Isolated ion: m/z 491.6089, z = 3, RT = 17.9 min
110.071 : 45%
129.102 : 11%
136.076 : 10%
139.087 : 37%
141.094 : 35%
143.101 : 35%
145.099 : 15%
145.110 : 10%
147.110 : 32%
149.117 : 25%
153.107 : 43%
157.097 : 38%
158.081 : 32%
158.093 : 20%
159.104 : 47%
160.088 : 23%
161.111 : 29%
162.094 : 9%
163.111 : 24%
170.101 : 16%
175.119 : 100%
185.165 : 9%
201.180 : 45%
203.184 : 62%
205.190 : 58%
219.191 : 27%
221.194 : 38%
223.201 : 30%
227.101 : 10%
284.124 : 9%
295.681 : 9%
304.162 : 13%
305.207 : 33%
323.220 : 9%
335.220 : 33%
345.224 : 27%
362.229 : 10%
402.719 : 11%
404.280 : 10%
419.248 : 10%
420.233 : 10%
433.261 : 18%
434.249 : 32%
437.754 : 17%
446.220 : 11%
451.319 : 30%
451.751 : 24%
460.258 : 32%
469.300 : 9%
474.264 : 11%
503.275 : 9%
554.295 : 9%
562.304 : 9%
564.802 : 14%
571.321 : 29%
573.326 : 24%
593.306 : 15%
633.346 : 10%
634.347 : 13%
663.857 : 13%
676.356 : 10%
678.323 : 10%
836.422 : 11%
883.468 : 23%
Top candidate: [iTRAQ8plex]-ERPSQPEGLR
Estimated confidence: confident, 99%
Other possibilities: nothing close
Mods: an iTRAQ 8-plex tag on the N-terminus; Calculated mass: 1471.8050 Da; Error: -0.1 ppm; Explained intensity: 23%; Backbone bonds with an ion: 7 of 9; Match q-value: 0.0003; Measured neutral mass: 1471.805 Da; Stretches of unproven order: P3-Q5
Fragment matches: {"y1-NH3+": 158.09, "y1+": 175.12, "int. PEG": 284.12, "b2++": 295.68, "y3+": 345.22, "b1+": 434.25, "b5++": 451.75, "y4+": 474.26, "y5-NH3+": 554.30, "b7++": 564.80, "y5+": 571.32, "b2-NH3+": 573.33, "b8++": 593.31, "y8+": 883.47}

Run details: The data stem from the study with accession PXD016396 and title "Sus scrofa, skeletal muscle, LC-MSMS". The biological material was derived from Sus scrofa domesticus. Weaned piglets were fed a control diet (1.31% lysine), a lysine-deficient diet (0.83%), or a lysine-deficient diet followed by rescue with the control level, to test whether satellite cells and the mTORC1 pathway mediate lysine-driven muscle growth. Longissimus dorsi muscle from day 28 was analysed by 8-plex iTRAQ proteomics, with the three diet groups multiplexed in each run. Conditions of this sample: run type: fraction series; strain: Duroc x Landrace x Large White crossbred; material: longissimus dorsi skeletal muscle; multiplexed diets: control (1.31% lysine), lysine deficiency (0.83% lysine), lysine rescue, pooled reference; fraction: 8. The protease here was trypsin. Acquisition: HCD on Orbitrap Fusion.